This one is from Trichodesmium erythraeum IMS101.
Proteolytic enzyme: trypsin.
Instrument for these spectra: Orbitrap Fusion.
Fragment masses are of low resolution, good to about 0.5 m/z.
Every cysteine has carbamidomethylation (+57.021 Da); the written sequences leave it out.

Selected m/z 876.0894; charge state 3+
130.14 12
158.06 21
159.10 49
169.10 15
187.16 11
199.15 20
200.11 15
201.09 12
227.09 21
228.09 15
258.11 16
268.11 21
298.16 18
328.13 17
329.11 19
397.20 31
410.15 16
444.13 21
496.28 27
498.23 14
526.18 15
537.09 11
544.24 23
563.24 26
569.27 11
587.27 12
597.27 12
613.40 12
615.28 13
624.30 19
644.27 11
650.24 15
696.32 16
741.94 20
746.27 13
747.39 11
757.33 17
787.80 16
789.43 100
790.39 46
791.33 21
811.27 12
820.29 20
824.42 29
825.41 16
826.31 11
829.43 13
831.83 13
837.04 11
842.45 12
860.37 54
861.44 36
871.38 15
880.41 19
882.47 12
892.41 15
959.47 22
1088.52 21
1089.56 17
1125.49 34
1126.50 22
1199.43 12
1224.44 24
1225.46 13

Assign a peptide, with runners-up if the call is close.
PAVEVQAEGEDVWQEVAPETSEVK
Conf.: 0.99

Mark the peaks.
789.43 -> y7, 860.37 -> y8, 159.10 -> imm. W, 790.39 -> y7 isotope, 861.44 -> y8 isotope, 1125.49 -> b11, 397.20 -> b4, 824.42 -> b8, 496.28 -> b5, 563.24 -> y5, 959.47 -> y9, 1088.52 -> y10, 268.11 -> b3, 624.30 -> b6, 1089.56 -> y10 isotope, 825.41 -> b8 isotope, 169.10 -> b2, 842.45 -> y8-H2O

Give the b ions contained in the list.
b2, b3, b4, b5, b6, b8 and b11.